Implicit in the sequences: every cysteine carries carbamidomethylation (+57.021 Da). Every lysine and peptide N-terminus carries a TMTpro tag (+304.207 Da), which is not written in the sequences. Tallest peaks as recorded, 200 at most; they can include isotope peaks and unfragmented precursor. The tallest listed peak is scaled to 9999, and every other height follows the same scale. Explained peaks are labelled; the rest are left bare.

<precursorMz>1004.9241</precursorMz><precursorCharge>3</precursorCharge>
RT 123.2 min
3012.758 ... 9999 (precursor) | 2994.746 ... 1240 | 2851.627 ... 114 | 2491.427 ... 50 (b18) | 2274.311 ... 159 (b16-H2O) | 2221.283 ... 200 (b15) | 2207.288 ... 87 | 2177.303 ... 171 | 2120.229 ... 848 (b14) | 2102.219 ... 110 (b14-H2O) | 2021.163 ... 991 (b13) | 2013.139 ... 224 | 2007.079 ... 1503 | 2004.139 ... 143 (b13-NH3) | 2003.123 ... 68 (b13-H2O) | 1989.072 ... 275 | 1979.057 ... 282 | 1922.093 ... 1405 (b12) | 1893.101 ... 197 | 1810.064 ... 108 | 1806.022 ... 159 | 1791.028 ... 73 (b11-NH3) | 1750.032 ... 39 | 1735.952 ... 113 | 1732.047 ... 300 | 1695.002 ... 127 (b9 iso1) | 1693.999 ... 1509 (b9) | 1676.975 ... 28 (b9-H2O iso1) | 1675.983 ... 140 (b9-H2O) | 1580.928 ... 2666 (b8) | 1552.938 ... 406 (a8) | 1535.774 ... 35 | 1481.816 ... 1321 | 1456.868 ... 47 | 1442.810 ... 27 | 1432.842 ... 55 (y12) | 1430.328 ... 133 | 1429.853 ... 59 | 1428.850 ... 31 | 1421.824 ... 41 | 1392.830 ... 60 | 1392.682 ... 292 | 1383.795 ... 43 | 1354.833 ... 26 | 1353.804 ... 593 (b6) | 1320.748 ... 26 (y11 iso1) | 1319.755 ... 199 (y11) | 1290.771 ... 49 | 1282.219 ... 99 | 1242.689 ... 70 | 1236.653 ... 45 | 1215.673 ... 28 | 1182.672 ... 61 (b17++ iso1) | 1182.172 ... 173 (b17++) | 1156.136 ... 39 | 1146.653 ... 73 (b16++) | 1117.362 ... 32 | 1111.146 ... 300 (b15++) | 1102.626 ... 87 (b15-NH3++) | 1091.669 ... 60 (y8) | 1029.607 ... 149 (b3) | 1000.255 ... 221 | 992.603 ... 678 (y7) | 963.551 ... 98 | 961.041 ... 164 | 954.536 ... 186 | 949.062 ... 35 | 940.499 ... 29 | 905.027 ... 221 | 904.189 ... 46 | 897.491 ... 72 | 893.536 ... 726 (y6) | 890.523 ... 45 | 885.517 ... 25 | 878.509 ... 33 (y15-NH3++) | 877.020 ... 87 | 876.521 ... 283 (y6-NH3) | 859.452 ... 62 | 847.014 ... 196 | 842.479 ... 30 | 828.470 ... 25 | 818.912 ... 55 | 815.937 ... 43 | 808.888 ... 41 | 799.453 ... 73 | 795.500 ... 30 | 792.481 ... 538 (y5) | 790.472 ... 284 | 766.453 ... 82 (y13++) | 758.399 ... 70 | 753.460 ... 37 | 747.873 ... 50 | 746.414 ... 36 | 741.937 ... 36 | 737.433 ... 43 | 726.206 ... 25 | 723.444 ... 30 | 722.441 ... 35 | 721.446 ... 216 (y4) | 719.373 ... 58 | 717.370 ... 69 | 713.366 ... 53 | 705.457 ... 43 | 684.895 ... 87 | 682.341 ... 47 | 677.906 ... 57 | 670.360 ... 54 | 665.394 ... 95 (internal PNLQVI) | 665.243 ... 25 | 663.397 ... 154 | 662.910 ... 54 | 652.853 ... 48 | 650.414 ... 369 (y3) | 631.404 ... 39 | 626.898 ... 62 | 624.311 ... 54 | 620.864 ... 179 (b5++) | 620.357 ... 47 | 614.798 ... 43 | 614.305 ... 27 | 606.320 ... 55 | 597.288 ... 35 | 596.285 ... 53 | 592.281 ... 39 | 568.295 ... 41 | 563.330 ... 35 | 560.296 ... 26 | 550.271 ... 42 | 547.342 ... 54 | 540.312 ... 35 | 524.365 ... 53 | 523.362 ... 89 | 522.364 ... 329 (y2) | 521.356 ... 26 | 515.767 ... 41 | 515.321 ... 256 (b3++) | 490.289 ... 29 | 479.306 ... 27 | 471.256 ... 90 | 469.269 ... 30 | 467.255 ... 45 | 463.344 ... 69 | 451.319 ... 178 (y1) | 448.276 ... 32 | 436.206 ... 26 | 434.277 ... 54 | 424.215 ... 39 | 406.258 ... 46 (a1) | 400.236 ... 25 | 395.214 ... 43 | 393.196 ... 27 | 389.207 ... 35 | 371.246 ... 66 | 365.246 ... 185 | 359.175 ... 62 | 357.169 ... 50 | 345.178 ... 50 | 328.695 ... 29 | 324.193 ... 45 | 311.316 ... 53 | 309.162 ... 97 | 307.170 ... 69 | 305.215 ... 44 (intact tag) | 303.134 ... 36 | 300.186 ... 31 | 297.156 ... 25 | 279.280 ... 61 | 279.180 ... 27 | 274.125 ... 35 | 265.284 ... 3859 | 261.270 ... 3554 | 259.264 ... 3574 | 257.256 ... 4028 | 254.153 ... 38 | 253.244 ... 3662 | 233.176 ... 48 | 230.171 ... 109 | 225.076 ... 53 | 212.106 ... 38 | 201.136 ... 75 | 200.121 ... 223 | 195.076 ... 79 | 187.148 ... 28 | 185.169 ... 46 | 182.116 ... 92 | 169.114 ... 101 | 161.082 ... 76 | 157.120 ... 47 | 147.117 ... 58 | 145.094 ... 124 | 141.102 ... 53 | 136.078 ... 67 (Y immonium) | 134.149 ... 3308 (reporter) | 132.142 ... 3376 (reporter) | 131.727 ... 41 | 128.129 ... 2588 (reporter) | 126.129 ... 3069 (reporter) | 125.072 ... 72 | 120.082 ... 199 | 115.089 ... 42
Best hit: EKYPNLQVIGGNVVTAAQAK
Estimated confidence: confident
Modifications: only the fixed ones | Calculated monoisotopic mass: 3011.7589 Da | Matched intensity: 53% | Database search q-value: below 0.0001 | Neutral mass: 3011.750 Da | Order not shown by the fragments: E1-Y3, P4-N5, G10-N12

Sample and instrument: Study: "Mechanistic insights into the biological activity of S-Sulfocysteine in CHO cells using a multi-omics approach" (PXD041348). Taxonomy: Cricetulus griseus. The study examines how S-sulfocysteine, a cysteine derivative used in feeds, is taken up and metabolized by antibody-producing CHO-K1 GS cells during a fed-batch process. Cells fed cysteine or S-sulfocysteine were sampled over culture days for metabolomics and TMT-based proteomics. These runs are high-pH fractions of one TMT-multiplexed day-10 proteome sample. Sample conditions: run type: fraction series; strain: CHO-K1 GS; material: cells; extract: tryptic peptides, high pH reversed-phase fraction; fraction: fraction 4. Peptides were generated by digestion with trypsin. The measurements were made on timsTOF Pro.